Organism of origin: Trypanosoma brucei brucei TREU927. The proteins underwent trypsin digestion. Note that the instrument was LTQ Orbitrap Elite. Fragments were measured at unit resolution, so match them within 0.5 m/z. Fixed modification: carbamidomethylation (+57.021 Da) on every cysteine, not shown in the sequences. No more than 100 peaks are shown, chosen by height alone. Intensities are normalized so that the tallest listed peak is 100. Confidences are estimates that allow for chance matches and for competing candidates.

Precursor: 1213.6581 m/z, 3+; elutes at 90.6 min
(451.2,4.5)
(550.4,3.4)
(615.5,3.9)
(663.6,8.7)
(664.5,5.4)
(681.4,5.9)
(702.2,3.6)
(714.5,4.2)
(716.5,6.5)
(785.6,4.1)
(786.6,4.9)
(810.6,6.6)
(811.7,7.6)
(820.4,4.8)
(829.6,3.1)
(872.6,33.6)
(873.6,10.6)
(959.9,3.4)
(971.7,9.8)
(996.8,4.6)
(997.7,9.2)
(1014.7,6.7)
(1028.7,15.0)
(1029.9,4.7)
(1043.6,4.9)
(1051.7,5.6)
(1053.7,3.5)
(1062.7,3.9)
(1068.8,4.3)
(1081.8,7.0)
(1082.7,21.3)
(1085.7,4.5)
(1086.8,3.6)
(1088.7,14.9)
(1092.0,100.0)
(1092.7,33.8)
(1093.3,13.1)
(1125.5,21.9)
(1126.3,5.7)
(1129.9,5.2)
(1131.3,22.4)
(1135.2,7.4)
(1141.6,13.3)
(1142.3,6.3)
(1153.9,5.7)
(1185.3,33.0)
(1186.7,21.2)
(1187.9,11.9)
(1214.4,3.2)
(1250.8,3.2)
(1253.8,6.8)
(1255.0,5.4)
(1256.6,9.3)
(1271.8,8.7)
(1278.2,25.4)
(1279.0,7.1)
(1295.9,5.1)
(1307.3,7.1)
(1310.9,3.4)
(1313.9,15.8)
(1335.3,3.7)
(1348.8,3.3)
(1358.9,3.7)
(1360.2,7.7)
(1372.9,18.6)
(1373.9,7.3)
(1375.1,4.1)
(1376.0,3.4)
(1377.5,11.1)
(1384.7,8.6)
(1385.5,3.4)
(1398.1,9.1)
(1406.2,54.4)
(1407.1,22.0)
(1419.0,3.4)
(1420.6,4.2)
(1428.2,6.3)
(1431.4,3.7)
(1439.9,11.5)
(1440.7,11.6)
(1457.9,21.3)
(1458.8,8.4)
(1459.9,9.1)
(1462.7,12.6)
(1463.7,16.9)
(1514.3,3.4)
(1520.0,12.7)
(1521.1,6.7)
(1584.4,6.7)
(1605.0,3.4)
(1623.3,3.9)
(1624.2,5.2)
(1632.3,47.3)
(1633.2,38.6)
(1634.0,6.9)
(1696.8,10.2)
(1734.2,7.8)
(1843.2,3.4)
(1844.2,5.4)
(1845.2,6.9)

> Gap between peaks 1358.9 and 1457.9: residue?
The residue mass of valine (V) is 99.1, which matches the gap of 99.0.

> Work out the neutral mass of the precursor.
Neutral mass: 3637.952 Da; formula: (m/z − 1.00728) × 3.

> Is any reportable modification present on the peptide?
No modifications to list.

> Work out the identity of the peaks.
615.5 is y(5) | 714.5 is y(6) +V | 785.6 is y(7) +A | 872.6 is y(8) +S | 971.7 is y(9) +V | 1028.7 is y(10) +G | 1129.9 is y(11) +T | 1186.7 is y(12) +G | 1372.9 is y(13) +W | 1520.0 is y(14) +F | 1843.2 is y(17) +PLL | 1092.0 is y(20)(2+) +PNK | 1141.6 is y(21)(2+) +V | 1377.5 is y(25)(2+) | 1406.2 is y(26)(2+) +G | 1462.7 is y(27)(2+) +L | 1632.3 is y(30)(2+) +PEL | 1088.7 is y(30)(3+) | 1131.3 is y(31)(3+) +Q | 716.5 is b(6) | 829.6 is b(7) +L | 1014.7 is b(9) +GQ | 1085.7 is b(10) +A | 1271.8 is b(11) +W | 1358.9 is b(12) +S | 1457.9 is b(13) +V | 1384.7 is b(25)(2+) | 1463.7 is b(27)(2+) +SA | 997.7 is b(9)-17 | 1253.8 is b(11)-18 | 1439.9 is b(13)-18 | 1086.8 is b(10) 13C | 1255.0 is b(11)-18 13C | 1373.9 is y(13) 13C | 1458.8 is b(13) 13C | 1521.1 is y(14) 13C

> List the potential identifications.
TFQPELLGQAWSVPNKPLLFWGTGVSAVQQALR
Probability correct: 99%